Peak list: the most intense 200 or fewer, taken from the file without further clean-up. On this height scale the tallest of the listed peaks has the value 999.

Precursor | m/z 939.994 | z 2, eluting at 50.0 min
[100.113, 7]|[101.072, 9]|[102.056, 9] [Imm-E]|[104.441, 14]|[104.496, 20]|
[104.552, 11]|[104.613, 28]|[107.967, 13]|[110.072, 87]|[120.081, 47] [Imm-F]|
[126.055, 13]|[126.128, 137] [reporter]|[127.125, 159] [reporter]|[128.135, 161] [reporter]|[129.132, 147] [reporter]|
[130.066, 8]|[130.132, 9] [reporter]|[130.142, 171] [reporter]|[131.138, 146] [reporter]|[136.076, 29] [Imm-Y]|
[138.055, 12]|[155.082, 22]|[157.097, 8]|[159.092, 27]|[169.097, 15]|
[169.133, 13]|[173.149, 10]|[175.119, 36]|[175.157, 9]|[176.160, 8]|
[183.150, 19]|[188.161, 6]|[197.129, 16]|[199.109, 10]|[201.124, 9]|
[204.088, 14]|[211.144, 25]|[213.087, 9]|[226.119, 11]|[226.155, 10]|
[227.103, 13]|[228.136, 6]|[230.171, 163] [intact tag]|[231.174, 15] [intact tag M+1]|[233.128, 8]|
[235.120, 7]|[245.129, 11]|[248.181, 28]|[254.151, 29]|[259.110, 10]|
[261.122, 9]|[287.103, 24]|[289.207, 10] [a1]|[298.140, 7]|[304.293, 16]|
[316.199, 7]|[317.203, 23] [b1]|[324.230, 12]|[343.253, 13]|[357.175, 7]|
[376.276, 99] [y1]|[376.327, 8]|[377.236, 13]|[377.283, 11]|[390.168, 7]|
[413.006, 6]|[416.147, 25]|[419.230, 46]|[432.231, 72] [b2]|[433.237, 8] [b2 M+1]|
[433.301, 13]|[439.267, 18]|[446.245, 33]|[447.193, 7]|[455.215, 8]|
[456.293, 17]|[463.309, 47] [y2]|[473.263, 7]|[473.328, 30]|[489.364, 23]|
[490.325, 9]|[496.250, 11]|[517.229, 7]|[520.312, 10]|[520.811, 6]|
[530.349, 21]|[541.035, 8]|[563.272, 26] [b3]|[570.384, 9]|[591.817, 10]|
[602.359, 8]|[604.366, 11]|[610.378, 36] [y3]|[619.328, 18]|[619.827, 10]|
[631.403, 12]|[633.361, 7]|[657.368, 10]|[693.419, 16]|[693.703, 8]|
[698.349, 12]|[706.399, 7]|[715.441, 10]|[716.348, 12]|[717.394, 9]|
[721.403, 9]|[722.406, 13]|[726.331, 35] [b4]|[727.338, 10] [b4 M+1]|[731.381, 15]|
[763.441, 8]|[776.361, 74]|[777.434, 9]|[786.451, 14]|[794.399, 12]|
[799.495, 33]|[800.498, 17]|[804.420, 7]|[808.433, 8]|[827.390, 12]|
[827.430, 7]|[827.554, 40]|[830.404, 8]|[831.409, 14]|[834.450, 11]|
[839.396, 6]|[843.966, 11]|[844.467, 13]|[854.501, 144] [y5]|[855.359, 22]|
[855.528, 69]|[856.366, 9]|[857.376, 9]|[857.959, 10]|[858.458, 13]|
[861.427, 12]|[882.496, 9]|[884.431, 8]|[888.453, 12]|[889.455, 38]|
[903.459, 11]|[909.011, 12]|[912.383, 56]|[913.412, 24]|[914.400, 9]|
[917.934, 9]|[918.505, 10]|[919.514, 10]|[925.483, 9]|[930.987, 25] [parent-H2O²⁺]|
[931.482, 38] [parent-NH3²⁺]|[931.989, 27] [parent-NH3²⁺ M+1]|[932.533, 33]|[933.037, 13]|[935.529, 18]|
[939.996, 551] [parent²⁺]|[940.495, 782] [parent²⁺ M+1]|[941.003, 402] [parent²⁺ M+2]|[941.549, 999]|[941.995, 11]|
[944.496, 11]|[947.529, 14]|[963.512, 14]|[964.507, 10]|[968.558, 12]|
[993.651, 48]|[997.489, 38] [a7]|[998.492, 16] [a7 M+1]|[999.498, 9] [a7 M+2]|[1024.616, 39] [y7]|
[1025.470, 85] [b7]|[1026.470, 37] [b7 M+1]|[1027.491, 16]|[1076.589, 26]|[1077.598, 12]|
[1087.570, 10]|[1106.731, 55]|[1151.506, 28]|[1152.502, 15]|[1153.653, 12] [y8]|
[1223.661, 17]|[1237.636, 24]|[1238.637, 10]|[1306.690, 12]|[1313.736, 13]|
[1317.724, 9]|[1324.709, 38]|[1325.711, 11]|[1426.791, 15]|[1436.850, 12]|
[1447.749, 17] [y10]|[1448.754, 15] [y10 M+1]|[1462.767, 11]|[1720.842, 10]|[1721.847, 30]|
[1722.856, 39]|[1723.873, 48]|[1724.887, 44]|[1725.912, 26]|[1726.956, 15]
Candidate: [TMT6plex]-SDMYEGLPFFSK[TMT6plex]
ID confidence: 99%
Chemical formula: C82[13C]8H133N15[15N]2O24S
Calculated monoisotopic mass: 1877.9639 Da
Bond coverage: 9 of 11
From protein: Calcium-independent phospholipase A2-gamma (Pnpla8, D3ZRC4)
Position in protein: 764-775
Organism: Rattus norvegicus
Order not fixed by the main ion series: G6-L7, P8-F9

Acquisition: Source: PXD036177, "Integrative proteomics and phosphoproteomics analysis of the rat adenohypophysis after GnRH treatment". Species: Rattus norvegicus. Conditions of this sample: material: adenohypophysis; multiplexed conditions: negative control and GnRH (gonadorelin) treated. Cleaved with trypsin. Spectra were acquired by HCD fragmentation; the instrument was Q Exactive HF.